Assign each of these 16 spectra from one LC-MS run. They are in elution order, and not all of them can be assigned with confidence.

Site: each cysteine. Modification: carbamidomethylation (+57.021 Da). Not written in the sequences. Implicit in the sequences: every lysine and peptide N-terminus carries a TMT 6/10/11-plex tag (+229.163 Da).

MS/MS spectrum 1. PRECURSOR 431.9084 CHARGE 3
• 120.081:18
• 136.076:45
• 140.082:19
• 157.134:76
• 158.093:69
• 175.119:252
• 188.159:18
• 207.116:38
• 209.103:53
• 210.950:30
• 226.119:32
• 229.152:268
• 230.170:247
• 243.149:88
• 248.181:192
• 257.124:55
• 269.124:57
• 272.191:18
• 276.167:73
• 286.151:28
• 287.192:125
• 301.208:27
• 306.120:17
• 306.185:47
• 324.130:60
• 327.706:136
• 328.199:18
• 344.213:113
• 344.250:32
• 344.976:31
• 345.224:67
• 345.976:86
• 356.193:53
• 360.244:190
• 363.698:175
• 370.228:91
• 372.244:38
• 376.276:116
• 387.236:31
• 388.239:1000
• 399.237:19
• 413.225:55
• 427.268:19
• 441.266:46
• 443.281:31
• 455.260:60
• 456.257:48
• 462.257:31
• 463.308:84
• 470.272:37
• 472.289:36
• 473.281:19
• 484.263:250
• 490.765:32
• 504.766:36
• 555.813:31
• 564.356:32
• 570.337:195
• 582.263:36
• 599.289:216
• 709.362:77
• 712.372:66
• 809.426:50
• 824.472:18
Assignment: GTPPIDAHTR
Assignment confidence: near certain
Fragment matches: 158.093 = y1-17, 175.119 = y1, 207.116 = y3(2+), 209.103 = internal AH, 230.170 = tag ion, 276.167 = y2, 287.192 = b1, 324.130 = internal DAH, 360.244 = a2, 370.228 = b2-18, 388.239 = b2, 413.225 = y3, 484.263 = y4, 582.263 = y5-17, 599.289 = y5, 712.372 = y6, 809.426 = y7

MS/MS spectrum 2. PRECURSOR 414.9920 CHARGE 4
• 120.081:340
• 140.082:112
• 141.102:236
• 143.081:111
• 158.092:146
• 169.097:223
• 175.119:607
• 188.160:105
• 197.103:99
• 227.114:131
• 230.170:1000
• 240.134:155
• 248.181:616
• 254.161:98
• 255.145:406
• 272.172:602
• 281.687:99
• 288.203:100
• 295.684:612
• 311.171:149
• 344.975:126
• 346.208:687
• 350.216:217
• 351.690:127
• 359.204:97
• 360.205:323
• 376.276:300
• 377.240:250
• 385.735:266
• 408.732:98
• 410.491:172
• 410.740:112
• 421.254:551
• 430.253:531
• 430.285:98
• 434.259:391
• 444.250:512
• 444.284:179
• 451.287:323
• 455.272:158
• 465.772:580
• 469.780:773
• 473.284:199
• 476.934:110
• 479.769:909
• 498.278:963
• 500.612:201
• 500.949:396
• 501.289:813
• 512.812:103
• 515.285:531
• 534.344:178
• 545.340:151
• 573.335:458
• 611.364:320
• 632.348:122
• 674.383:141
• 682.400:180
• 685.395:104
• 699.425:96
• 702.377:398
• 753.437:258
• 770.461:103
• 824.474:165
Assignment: FGREPAAAISRPR
Assignment confidence: near certain
Fragment matches: 120.081 = imm. F, 141.102 = internal PA-28, 143.081 = internal AA, 158.092 = y1-17, 169.097 = internal PA, 175.119 = y1, 230.170 = tag ion, 240.134 = internal PAA, 254.161 = y2-18, 255.145 = y2-17, 272.172 = y2, 295.684 = b3(2+), 311.171 = internal PAAA, 350.216 = y6(2+), 351.690 = b4-17(2+), 360.205 = b4(2+), 377.240 = b1, 385.735 = y7(2+), 408.732 = b5(2+), 410.491 = precursor-18(4+), 410.740 = precursor-17(4+), 421.254 = y8(2+), 434.259 = b2, 444.250 = b6(2+), 469.780 = y9(2+), 479.769 = b7(2+), 498.278 = y4-17, 515.285 = b8(2+), 573.335 = b3-17, 611.364 = y5-17, 632.348 = y12-17(2+), 682.400 = y6-17, 699.425 = y6, 702.377 = b4-17, 753.437 = y7-17, 770.461 = y7, 824.474 = y8-17

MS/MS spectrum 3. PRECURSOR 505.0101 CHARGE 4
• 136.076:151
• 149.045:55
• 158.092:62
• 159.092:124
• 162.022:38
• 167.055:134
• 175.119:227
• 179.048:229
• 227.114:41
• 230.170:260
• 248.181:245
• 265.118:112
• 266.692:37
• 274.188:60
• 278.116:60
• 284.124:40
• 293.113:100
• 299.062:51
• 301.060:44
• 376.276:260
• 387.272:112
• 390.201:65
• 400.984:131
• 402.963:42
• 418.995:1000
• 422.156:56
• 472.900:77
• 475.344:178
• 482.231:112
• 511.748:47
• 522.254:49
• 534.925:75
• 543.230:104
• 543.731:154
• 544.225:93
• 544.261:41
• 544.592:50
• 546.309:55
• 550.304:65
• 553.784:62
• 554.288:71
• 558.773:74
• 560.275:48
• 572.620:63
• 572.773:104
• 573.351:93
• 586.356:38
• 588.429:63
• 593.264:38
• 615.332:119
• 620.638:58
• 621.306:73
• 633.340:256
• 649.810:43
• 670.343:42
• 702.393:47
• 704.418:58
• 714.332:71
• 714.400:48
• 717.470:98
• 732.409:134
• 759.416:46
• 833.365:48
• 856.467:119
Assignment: CDRQESRPGEWLVR
Assignment confidence: near certain
Fragment matches: 158.092 = y1-17, 159.092 = imm. W, 175.119 = y1, 230.170 = tag ion, 274.188 = y2, 284.124 = internal PGE, 387.272 = y3, 390.201 = b1, 482.231 = b10(3+), 544.261 = b11(3+), 544.592 = b11(3+) M+1, 550.304 = y9(2+), 572.773 = b7-17(2+), 573.351 = y4, 633.340 = a3, 649.810 = b9-17(2+), 670.343 = y11-17(2+), 702.393 = y5, 714.332 = b10-17(2+), 759.416 = y6, 856.467 = y7

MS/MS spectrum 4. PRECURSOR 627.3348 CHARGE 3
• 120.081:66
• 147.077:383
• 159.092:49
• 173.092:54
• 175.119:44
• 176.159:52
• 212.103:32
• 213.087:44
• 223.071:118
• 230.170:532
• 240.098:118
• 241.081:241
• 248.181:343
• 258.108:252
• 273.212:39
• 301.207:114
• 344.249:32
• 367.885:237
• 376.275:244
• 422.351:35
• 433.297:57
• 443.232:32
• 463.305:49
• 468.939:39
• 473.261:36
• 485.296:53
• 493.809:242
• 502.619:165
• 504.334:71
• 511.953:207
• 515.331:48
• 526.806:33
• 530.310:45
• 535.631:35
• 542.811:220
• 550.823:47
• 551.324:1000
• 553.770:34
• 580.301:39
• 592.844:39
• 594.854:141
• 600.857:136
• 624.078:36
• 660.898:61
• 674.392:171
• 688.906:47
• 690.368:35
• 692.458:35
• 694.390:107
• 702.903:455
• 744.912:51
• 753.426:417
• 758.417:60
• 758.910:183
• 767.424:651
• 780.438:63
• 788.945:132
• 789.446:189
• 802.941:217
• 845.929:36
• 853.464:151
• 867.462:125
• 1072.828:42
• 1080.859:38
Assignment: RKQN[Deamidated]DVFGEAEQ
Assignment confidence: likely
Could also be: RKQ[Deamidated]NDVFGEAEQ [long shot]
Fragment matches, taking the likeliest candidate: 120.081 = imm. F, 147.077 = y1, 230.170 = tag ion, 258.108 = y2-18, 485.296 = b4-17(2+), 493.809 = b4(2+), 542.811 = b5-17(2+), 551.324 = b5(2+), 600.857 = b6(2+), 674.392 = b7(2+), 694.390 = b8-17(2+), 702.903 = b8(2+), 758.417 = b9-18(2+), 758.910 = b9-17(2+), 767.424 = b9(2+), 802.941 = b10(2+), 867.462 = b11(2+)

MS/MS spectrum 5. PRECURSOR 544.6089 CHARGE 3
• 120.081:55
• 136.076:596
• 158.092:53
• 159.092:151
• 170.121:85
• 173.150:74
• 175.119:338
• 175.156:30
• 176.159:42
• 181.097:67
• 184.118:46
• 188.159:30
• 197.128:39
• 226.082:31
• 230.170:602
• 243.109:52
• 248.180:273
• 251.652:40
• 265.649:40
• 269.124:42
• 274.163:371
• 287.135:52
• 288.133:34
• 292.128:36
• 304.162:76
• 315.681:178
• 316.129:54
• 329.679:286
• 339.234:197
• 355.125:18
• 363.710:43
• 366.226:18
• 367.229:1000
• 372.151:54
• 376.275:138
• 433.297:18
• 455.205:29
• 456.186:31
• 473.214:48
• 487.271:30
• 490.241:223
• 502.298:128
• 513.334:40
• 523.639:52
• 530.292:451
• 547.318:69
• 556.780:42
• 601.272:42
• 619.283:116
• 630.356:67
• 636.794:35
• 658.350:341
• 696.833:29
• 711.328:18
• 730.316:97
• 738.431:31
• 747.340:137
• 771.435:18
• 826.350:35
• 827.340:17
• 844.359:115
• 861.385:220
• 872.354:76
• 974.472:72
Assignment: HYQINQQ[Deamidated]WER
Assignment confidence: near certain
Fragment matches: 136.076 = imm. Y, 158.092 = y1-17, 159.092 = imm. W, 175.119 = y1, 184.118 = b1(2+), 230.170 = tag ion, 243.109 = internal NQ, 265.649 = b2(2+), 287.135 = y2-17, 288.133 = internal Q[Deamidated]W-28, 292.128 = internal YQ, 304.162 = y2, 316.129 = internal Q[Deamidated]W, 329.679 = b3(2+), 339.234 = a1, 367.229 = b1, 372.151 = internal NQQ[Deamidated], 473.214 = y3-17, 490.241 = y3, 502.298 = a2, 530.292 = b2, 601.272 = y4-18, 619.283 = y4, 630.356 = a3, 658.350 = b3, 730.316 = y5-17, 747.340 = y5, 771.435 = b4, 844.359 = y6-17, 861.385 = y6, 974.472 = y7

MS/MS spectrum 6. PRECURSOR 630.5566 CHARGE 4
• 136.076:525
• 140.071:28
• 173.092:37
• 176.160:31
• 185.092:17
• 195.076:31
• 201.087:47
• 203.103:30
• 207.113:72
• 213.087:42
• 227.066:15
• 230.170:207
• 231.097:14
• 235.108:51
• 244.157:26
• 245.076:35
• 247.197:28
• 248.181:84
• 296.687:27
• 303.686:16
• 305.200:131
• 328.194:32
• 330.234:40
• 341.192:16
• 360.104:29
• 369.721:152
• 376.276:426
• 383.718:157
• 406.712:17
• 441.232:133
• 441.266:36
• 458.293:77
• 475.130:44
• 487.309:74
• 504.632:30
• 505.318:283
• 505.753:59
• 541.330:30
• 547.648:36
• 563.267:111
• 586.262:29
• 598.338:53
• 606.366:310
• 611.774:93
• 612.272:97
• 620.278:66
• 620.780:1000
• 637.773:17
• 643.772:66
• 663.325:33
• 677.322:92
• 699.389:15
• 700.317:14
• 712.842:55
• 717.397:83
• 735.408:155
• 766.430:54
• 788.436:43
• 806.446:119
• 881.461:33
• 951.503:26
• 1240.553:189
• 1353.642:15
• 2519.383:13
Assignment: no peptide assigned

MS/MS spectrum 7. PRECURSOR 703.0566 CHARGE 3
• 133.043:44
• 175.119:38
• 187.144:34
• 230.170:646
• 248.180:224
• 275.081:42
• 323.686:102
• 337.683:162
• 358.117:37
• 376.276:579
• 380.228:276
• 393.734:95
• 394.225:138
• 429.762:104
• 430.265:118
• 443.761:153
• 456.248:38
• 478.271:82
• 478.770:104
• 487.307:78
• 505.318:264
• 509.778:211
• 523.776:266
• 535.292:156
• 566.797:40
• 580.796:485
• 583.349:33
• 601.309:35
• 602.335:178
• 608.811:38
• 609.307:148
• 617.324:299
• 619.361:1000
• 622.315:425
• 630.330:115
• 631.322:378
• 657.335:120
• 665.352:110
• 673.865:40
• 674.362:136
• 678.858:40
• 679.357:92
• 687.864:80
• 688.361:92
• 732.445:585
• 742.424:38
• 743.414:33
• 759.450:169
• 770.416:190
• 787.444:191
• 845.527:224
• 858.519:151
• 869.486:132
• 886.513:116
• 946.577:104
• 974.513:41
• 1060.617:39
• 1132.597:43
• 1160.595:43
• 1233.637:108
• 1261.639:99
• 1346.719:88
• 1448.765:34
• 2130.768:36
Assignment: RAGCIVCNTLINEK picked at isotope +1
Assignment confidence: near certain
Fragment matches: 133.043 = imm. C(cam), 230.170 = tag ion, 275.081 = internal CN, 337.683 = b4(2+), 376.276 = y1, 394.225 = b5(2+), 443.761 = b6(2+), 487.307 = y2-18, 505.318 = y2, 523.776 = b7(2+), 580.796 = b8(2+), 602.335 = y3-17, 619.361 = y3, 622.315 = b9-18(2+), 631.322 = b9(2+), 657.335 = b4-17, 674.362 = b4, 678.858 = b10-18(2+), 679.357 = b10-18(2+) M+1, 687.864 = b10(2+), 688.361 = b10(2+) M+1, 732.445 = y4, 759.450 = a5, 770.416 = b5-17, 787.444 = b5, 845.527 = y5, 858.519 = a6, 869.486 = b6-17, 886.513 = b6, 946.577 = y6, 1060.617 = y7, 1132.597 = a8, 1160.595 = b8, 1233.637 = a9, 1261.639 = b9

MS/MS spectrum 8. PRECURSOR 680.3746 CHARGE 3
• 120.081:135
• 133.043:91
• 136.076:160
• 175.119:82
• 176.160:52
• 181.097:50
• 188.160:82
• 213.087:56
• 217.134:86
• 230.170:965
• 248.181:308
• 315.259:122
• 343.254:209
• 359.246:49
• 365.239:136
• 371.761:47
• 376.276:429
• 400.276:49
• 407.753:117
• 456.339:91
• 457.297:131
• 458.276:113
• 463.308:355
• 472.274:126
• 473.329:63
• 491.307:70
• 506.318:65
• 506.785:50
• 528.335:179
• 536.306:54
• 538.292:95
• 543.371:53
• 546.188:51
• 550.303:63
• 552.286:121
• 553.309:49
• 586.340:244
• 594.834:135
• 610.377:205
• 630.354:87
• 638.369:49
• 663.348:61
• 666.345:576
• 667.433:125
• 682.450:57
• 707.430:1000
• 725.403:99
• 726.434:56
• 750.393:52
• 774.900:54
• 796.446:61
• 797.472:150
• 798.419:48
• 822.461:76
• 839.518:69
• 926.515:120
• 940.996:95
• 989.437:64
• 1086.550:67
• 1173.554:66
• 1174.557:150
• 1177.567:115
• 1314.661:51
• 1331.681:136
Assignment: ILSRDECIDPFSK picked at isotope +1
Assignment confidence: near certain
Fragment matches: 120.081 = imm. F, 133.043 = imm. C(cam), 213.087 = internal DP, 230.170 = tag ion, 315.259 = a1, 343.254 = b1, 359.246 = y1-17, 376.276 = y1, 407.753 = b5(2+), 456.339 = b2, 463.308 = y2, 472.274 = b6(2+), 543.371 = b3, 552.286 = b7(2+), 610.377 = y3, 666.345 = b9(2+), 682.450 = b4-17, 707.430 = y4, 797.472 = b5-17, 822.461 = y5, 926.515 = b6-17, 1086.550 = b7-17, 1314.661 = b9-17, 1331.681 = b9

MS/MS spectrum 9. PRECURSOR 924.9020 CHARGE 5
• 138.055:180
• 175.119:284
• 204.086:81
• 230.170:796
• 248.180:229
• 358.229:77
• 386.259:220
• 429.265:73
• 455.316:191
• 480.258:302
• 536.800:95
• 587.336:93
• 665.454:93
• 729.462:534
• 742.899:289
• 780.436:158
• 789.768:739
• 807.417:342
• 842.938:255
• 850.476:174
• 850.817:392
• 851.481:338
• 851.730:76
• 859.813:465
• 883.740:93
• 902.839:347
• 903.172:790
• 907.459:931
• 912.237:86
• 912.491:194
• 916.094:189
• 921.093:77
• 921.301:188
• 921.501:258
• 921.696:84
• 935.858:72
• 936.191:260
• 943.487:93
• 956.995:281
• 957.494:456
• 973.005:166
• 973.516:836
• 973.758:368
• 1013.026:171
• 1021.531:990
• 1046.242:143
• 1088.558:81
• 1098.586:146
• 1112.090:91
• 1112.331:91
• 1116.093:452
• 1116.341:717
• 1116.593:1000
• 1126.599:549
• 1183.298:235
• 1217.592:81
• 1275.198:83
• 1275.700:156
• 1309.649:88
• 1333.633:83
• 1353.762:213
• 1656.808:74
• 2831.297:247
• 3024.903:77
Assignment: QASASERLPSVEEAEVPKPLPPASKDEDEDIQSILR picked at isotope +2
Assignment confidence: near certain
Fragment matches: 175.119 = y1, 230.170 = tag ion, 358.229 = b1, 429.265 = b2, 455.316 = internal PK, 480.258 = b7(2+), 536.800 = b8(2+), 587.336 = b4, 665.454 = internal PKPL, 729.462 = y6, 742.899 = b12(2+), 789.768 = b18(3+), 807.417 = b13(2+), 842.938 = b14(2+), 859.813 = b20(3+), 902.839 = y20(3+), 903.172 = y20(3+) M+1, 907.459 = b15(2+), 921.093 = precursor-17(5+), 921.301 = precursor-17(5+) M+1, 921.501 = precursor-17(5+) M+2, 921.696 = precursor-17(5+) M+3, 935.858 = y21(3+), 936.191 = y21(3+) M+1, 956.995 = b16(2+), 957.494 = b16(2+) M+1, 973.005 = y15(2+), 1013.026 = y16-17(2+), 1021.531 = y16(2+), 1088.558 = y9, 1126.599 = y18(2+), 1217.592 = y10, 1353.762 = y20(2+)

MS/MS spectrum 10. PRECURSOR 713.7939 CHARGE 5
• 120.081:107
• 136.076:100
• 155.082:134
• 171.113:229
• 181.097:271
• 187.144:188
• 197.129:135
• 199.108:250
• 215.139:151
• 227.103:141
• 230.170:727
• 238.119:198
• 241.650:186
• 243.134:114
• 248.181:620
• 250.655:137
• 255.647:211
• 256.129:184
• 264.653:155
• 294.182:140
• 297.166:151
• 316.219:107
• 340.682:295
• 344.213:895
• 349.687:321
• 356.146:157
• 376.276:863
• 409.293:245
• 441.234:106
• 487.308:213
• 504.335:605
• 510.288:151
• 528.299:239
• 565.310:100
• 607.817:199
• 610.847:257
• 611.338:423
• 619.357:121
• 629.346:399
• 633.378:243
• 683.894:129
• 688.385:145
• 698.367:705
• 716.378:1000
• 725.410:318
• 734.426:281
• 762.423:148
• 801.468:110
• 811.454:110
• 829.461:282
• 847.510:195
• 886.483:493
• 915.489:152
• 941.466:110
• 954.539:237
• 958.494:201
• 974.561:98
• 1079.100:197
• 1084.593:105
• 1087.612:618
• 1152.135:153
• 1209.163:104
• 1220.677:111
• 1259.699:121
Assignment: NPSTSLGPTLEPEEVVNRLM[Oxidation]HGILTEQK picked at isotope +1
Assignment confidence: likely
Could also be: NPSTSLGPTLEP[Oxidation]EEVVNRLMHGILTEQK picked at isotope +1 [long shot]
Fragment matches, taking the likeliest candidate: 155.082 = internal GP, 171.113 = internal LG, 181.097 = internal PT-18, 187.144 = internal TL-28, 197.129 = internal TL-18, 199.108 = internal PT, 215.139 = internal TL, 227.103 = internal EP, 230.170 = tag ion, 238.119 = internal GPT-18, 243.134 = internal LE, 256.129 = internal GPT, 316.219 = a1, 344.213 = b1, 356.146 = internal EPE, 376.276 = y1, 441.234 = internal PTLE, 487.308 = y2-17, 504.335 = y2, 510.288 = b3-18, 528.299 = b3, 611.338 = b4-18, 629.346 = b4, 633.378 = y3, 688.385 = a5, 698.367 = b5-18, 716.378 = b5, 734.426 = y4, 801.468 = a6, 811.454 = b6-18, 829.461 = b6, 847.510 = y5, 886.483 = b7, 1084.593 = b9

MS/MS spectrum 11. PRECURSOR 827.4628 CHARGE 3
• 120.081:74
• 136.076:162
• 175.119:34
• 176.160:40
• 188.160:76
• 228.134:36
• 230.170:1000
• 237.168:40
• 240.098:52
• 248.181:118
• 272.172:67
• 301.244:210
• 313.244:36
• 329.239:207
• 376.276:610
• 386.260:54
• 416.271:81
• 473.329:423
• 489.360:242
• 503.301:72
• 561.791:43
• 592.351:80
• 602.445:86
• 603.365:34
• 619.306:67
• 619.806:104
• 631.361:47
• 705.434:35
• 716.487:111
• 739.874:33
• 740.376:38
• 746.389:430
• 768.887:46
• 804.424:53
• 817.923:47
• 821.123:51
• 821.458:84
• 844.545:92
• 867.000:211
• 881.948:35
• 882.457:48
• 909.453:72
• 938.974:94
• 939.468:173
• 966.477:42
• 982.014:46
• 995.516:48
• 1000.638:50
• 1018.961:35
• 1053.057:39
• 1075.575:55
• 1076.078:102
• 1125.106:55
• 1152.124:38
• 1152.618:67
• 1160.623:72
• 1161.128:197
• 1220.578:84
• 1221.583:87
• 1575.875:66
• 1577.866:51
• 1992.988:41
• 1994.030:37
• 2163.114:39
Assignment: VSSQDYGRDLQGVQNLLK picked at isotope +2
Assignment confidence: near certain
Fragment matches: 136.076 = imm. Y, 228.134 = internal VQ, 230.170 = tag ion, 301.244 = a1, 329.239 = b1, 376.276 = y1, 416.271 = b2, 489.360 = y2, 503.301 = b3, 561.791 = b8(2+), 602.445 = y3, 603.365 = a4, 619.306 = b9(2+), 619.806 = b9(2+) M+1, 631.361 = b4, 716.487 = y4, 739.874 = b11(2+), 740.376 = b11(2+) M+1, 746.389 = b5, 817.923 = b13(2+), 821.123 = precursor-17(3+), 821.458 = precursor-17(3+) M+1, 844.545 = y5, 867.000 = y13(2+), 881.948 = b14(2+), 882.457 = b14(2+) M+1, 909.453 = b6, 938.974 = b15(2+), 939.468 = b15(2+) M+1, 966.477 = b7, 995.516 = b16(2+), 1000.638 = y7, 1075.575 = y17(2+), 1076.078 = y17(2+) M+1, 1220.578 = b9-17, 1221.583 = b9-17 M+1

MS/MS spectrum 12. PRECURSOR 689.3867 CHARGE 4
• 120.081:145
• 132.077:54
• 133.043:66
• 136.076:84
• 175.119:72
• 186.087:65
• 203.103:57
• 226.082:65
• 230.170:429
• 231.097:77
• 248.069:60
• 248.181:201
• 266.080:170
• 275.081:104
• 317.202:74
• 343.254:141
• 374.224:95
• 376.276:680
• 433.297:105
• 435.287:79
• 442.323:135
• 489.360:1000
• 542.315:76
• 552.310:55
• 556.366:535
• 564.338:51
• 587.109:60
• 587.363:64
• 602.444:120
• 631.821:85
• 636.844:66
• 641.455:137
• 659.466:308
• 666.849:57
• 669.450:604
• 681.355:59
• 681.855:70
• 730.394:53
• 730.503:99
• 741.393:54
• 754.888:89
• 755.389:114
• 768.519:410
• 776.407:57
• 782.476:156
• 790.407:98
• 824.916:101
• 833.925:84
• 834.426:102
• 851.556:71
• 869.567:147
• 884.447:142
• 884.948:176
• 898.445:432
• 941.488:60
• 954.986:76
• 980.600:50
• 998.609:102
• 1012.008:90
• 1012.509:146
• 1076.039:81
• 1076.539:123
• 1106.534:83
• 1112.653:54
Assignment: SGPASTFNDRVFASELNAGIIK picked at isotope +2
Assignment confidence: very likely
Fragment matches: 120.081 = imm. F, 186.087 = internal NA, 230.170 = tag ion, 317.202 = b1, 374.224 = b2, 376.276 = y1, 489.360 = y2, 542.315 = b4, 602.444 = y3, 631.821 = b10(2+), 641.455 = y4-18, 659.466 = y4, 681.355 = b11(2+), 681.855 = b11(2+) M+1, 730.394 = b6, 730.503 = y5, 754.888 = b12(2+), 755.389 = b12(2+) M+1, 790.407 = b13(2+), 824.916 = b14-18(2+), 833.925 = b14(2+), 834.426 = b14(2+) M+1, 898.445 = b15(2+), 954.986 = b16(2+), 1012.008 = b17(2+), 1012.509 = b17(2+) M+1, 1076.039 = b19(2+), 1076.539 = b19(2+) M+1, 1106.534 = b9

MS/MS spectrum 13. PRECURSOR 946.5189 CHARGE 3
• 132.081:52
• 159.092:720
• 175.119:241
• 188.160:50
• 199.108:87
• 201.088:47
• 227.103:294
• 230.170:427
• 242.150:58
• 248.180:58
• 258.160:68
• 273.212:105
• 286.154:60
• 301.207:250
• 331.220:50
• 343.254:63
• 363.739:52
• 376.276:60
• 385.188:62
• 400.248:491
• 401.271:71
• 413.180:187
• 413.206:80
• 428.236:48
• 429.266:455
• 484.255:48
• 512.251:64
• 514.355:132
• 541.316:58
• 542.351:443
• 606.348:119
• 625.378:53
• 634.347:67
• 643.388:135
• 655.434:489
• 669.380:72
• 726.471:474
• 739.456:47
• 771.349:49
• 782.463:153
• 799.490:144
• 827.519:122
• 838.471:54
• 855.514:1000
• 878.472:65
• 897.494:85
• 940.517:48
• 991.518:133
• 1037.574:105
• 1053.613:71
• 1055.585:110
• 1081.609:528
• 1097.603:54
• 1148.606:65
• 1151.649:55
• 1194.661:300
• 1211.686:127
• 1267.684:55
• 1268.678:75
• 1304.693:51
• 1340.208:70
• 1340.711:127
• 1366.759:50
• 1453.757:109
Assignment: AQILAEPEWVMQPSIDIQLNRR picked at isotope +1
Assignment confidence: near certain
Fragment matches: 159.092 = imm. W, 175.119 = y1, 199.108 = internal EP-28, 201.088 = internal AE, 227.103 = internal EP, 230.170 = tag ion, 242.150 = internal QI, 258.160 = internal WV-28, 273.212 = a1, 286.154 = internal WV, 301.207 = b1, 331.220 = y2, 400.248 = y6(2+), 401.271 = a2, 413.180 = internal PEW, 413.206 = internal PSID, 428.236 = y3-17, 429.266 = b2, 512.251 = internal PEWV, 514.355 = a3, 541.316 = y4-17, 542.351 = b3, 606.348 = y10(2+), 655.434 = b4, 669.380 = y5-17, 726.471 = b5, 771.349 = internal PEWVMQ, 782.463 = y6-17, 799.490 = y6, 827.519 = a6, 855.514 = b6, 878.472 = y14(2+), 897.494 = y7-17, 991.518 = y16(2+), 1053.613 = a8, 1081.609 = b8, 1097.603 = y9-17, 1194.661 = y10-17, 1211.686 = y10, 1267.684 = b9, 1268.678 = y21(2+), 1366.759 = b10, 1453.757 = y12-17

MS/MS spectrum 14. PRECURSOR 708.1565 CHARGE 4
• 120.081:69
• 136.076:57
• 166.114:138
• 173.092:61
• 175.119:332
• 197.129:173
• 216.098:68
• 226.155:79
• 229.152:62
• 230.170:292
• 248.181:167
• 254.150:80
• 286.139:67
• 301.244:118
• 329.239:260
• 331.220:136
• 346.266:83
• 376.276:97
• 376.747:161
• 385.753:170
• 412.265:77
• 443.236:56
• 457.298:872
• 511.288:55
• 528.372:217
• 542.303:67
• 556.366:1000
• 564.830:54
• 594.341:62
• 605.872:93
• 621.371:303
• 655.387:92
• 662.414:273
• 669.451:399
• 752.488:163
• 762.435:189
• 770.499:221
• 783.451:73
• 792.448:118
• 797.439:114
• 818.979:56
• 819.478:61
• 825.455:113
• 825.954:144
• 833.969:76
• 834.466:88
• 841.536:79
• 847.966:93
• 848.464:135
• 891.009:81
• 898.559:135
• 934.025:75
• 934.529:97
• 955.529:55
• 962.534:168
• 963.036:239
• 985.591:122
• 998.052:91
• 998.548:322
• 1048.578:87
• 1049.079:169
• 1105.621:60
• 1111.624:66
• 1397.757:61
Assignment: VQVLTAGSLM[Oxidation]GLGDIISQQLVERR picked at isotope +1
Assignment confidence: very likely
Fragment matches: 166.114 = y2(2+), 173.092 = internal TA, 175.119 = y1, 216.098 = internal SQ, 230.170 = tag ion, 286.139 = internal LGD, 301.244 = a1, 329.239 = b1, 331.220 = y2, 443.236 = y3-17, 457.298 = b2, 528.372 = a3, 542.303 = y4-17, 556.366 = b3, 564.830 = y9(2+), 621.371 = y10(2+), 655.387 = y5-17, 669.451 = b4, 752.488 = b5-18, 770.499 = b5, 783.451 = y6-17, 792.448 = y14(2+), 841.536 = b6, 898.559 = b7, 985.591 = b8, 998.548 = y8-17, 1111.624 = y9-17

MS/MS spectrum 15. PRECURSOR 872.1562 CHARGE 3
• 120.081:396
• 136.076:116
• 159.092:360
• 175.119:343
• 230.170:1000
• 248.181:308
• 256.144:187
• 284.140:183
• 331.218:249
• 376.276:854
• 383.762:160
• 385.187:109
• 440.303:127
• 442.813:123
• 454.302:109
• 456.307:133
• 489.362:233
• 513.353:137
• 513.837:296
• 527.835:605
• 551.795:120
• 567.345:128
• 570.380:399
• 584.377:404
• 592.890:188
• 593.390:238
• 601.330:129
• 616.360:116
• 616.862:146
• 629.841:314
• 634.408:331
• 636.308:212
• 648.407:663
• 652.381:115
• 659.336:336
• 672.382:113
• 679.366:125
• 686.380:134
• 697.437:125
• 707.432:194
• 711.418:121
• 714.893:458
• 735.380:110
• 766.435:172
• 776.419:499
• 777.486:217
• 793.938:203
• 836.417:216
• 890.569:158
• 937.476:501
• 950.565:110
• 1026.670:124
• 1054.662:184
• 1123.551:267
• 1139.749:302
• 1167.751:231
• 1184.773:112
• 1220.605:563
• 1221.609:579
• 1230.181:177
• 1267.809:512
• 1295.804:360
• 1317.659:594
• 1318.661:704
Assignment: TPRPIIFLQPPWTTVFQGER picked at isotope +2
Assignment confidence: near certain
Fragment matches: 120.081 = imm. F, 159.092 = imm. W, 175.119 = y1, 230.170 = tag ion, 331.218 = b1, 385.187 = internal PWT, 454.302 = b6(2+), 527.835 = b7(2+), 567.345 = b3-17, 584.377 = b3, 636.308 = y5, 648.407 = b9(2+), 659.336 = y11(2+), 735.380 = y6, 777.486 = b5-17, 836.417 = y7, 890.569 = b6-17, 937.476 = y8, 1026.670 = a7, 1054.662 = b7, 1123.551 = y9, 1139.749 = a8, 1167.751 = b8, 1220.605 = y10, 1221.609 = y10 M+1, 1267.809 = a9, 1295.804 = b9, 1317.659 = y11, 1318.661 = y11 M+1

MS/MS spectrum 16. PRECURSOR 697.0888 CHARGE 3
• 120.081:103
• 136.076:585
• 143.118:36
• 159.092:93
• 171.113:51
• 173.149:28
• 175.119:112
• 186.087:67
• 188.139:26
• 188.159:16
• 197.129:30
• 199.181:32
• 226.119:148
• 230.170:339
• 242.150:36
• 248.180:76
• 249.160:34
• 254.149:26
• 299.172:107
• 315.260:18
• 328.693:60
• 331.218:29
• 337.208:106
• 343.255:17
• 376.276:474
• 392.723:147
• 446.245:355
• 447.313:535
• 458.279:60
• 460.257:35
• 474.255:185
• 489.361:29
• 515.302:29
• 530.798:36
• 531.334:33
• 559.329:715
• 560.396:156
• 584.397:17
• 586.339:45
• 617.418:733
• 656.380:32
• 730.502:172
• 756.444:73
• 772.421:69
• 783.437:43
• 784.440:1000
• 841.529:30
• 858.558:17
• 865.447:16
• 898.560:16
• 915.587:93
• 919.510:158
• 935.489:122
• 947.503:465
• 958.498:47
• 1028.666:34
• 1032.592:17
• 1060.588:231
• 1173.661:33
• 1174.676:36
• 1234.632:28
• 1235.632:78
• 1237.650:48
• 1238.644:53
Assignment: TDLPQYIIGQLGLAK picked at isotope +1
Assignment confidence: near certain
Fragment matches: 136.076 = imm. Y, 143.118 = internal IG-28, 171.113 = internal IG, 186.087 = internal GQ, 226.119 = internal PQ, 230.170 = tag ion, 242.150 = internal QL, 299.172 = internal IGQ, 331.218 = b1, 376.276 = y1, 446.245 = b2, 447.313 = y2, 531.334 = a3, 559.329 = b3, 560.396 = y3, 617.418 = y4, 656.380 = b4, 730.502 = y5, 756.444 = a5, 784.440 = b5, 841.529 = y6-17, 858.558 = y6, 898.560 = y7-17, 915.587 = y7, 919.510 = a6, 947.503 = b6, 1028.666 = y8, 1032.592 = a7, 1060.588 = b7, 1173.661 = b8

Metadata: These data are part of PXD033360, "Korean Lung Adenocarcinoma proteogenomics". Species: Homo sapiens. Conditions of this sample: material: lung tissue; clinical group: never-smoker lung adenocarcinoma without EGFR or ALK alteration; extract: tryptic peptides, high-pH reversed-phase fraction, global proteome; fraction: 3. Peptides were generated by digestion with trypsin. The measurements used Q Exactive as the mass spectrometer and HCD for fragmentation.